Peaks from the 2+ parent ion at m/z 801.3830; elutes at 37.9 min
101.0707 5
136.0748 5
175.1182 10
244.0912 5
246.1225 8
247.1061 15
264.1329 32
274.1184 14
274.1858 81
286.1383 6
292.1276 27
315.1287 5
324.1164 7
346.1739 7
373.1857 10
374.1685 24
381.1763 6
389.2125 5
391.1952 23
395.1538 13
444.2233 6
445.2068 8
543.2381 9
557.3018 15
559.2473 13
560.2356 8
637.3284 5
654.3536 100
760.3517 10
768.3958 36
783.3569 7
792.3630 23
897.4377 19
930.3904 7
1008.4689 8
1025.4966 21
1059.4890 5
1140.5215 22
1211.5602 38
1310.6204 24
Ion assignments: 175.12 is y(1) +R; 274.19 is y(2) +V; 389.21 is y(3) +D; 557.30 is y(5) +PA; 654.35 is y(6) +P; 768.40 is y(7) +N; 897.44 is y(8) +E; 1025.50 is y(9) +Q; 1140.52 is y(10) +D; 1211.56 is y(11) +A; 1310.62 is y(12) +V; 292.13 is b(2) +QY; 391.20 is b(3) +V; 637.33 is y(6)-NH3; 1008.47 is y(9)-NH3; 274.12 is b(2)-H2O; 373.19 is b(3)-H2O; 374.17 is b(3)-NH3; 444.22 is b(4)-H2O; 445.21 is b(4)-NH3; 559.25 is b(5)-H2O; 560.24 is b(5)-NH3; 930.39 is b(8)-H2O; 101.07 is a(1); 264.13 is a(2); 244.09 is int DQ; 286.14 is int VAD; 315.13 is int ADQ; 381.18 is int PPAD; 136.07 is immonium Y
Rank 1: QYVADQENPPADVR
Confidence: firm, 99%
PTMs: none; Formula: C68H104N20O25; Calculated monoisotopic mass: 1600.7481 Da; Intensity explained: 85%; Bonds covered: 11 of 13; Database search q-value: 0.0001

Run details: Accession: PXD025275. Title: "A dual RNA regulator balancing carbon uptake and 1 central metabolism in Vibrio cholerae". Sample organism: Vibrio cholerae O1 biovar El Tor str. N16961. Co-immunoprecipitation proteomics to identify proteins binding the small protein VcdP in Vibrio cholerae. Wild-type cells carrying an empty vector control or a SPA-tagged VcdP over-expression plasmid were pulled down with anti-FLAG antibody, in three replicates each. Recorded for this sample: material: cell lysate immunoprecipitate; genotype: wild type with SPA-tagged vcdP over-expression plasmid; treatment: anti-FLAG pull-down; medium: LB; time: mid-log phase. Proteolytic enzyme: trypsin. The measurements used Q Exactive Plus as the mass spectrometer and HCD for fragmentation.